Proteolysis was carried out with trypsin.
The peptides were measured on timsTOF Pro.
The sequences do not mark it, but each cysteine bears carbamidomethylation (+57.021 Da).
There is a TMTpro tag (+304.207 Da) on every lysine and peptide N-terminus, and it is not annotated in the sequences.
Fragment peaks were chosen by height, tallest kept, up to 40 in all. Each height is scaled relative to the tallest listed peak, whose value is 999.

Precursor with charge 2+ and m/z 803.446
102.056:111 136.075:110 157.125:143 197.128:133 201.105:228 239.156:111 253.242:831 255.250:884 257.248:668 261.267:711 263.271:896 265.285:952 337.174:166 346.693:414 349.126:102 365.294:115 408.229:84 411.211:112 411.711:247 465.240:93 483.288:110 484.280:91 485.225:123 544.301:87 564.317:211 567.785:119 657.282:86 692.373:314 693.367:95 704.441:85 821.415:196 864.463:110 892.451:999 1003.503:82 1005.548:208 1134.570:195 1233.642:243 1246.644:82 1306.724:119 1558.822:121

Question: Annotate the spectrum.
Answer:
465.240,b1
564.317,b2
692.373,b3
821.415,b4
892.451,b5
1005.548,b6
1134.570,b7
1233.642,b8
102.056,imm(E)

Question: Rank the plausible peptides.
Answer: CVQEALEVIQL
Confidence in the match: high

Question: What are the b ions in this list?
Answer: b1, b2, b3, b4, b5, b6, b7 and b8.

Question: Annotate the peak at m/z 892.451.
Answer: Identity of m/z 892.451: b5 - the first 5 residues (CVQEA), charge 1+.

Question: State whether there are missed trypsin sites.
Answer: No missed cleavages.